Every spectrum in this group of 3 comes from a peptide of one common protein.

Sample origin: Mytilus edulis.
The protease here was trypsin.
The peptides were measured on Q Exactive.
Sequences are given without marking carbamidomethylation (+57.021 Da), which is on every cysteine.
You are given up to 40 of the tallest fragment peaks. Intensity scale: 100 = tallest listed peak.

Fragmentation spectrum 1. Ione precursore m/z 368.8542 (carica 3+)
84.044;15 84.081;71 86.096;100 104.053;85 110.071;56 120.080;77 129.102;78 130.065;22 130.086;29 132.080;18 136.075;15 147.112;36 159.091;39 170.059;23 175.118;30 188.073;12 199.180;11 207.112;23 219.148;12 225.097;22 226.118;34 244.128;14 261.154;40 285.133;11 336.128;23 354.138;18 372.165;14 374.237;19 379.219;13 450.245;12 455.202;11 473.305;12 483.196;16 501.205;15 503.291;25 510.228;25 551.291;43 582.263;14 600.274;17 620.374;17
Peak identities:
y(1): 147.11
y(2): 261.15
y(3): 374.24
y(4): 473.31
y(5): 620.37
y(6)^2+: 379.22
y(1)-H2O: 129.10
y(1)-NH3: 130.09
y(2)-NH3: 244.13
int SH: 225.10
int HF: 285.13
int ESH-H2O: 336.13
int ESH: 354.14
int SHF: 372.17
int ESHF: 501.21
immonium E-H2O: 84.04
immonium K-NH3: 84.08
immonium L/I: 86.10
immonium M: 104.05
immonium H: 110.07
immonium F: 120.08
Proposed peptides:
  MESHFVINK: 0.99

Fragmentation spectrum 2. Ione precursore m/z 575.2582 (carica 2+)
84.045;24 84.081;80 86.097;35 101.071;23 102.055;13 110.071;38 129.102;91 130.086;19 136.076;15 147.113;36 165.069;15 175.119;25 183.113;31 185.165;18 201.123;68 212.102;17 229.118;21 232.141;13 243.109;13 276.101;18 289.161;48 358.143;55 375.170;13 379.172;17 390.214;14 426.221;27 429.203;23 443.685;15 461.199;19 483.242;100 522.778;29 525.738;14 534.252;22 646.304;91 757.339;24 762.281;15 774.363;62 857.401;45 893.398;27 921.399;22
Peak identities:
y(1): 175.12
y(2): 232.14
y(3): 289.16
y(4): 426.22
y(5): 483.24
y(6): 646.30
y(7): 774.36
y(8): 921.40
y(8)^2+: 461.20
b(2): 229.12
y(7)-NH3: 757.34
y(7)-NH3^2+: 379.17
y(8)-CH4SO: 857.40
y(8)-CH4SO^2+: 429.20
b(3)-H2O: 358.14
a(1): 102.06
a(2): 201.12
int M[Oxidation]Q: 276.10
int VM[Oxidation]Q: 375.17
immonium E-H2O: 84.05
immonium Q: 101.07
immonium H: 110.07
immonium Y: 136.08
Proposed peptides:
  EVM[Oxidation]QYGHGGR: 0.99

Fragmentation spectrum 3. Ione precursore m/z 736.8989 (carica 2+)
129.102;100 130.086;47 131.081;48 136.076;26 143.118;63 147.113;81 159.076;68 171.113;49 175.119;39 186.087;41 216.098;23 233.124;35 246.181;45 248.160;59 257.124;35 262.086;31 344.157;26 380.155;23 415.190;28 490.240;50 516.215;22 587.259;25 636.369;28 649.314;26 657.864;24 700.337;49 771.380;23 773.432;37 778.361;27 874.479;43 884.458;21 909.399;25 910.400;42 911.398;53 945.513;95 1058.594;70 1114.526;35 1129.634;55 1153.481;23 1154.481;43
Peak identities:
y(1): 147.11
y(2): 246.18
y(5): 636.37
y(6): 773.43
y(7): 874.48
y(8): 945.51
y(9): 1058.59
y(10): 1129.63
y(12)^2+: 657.86
b(2): 159.08
b(3): 216.10
b(4): 344.16
b(5): 415.19
b(11): 1114.53
y(1)-H2O: 129.10
y(1)-NH3: 130.09
a(2): 131.08
int GQ: 186.09
int AGQ: 257.12
immonium Y: 136.08
Proposed peptides:
  SAGQALATHNYIVK: 0.99

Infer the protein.
ERGIC1 (MEDL_16667, A0A8S3QZH7).

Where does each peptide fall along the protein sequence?
MESHFVINK (116-124), SAGQALATHNYIVK (177-190), EVMQYGHGGR (250-259).

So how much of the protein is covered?
Together they cover 33 out of 325 residues (10%).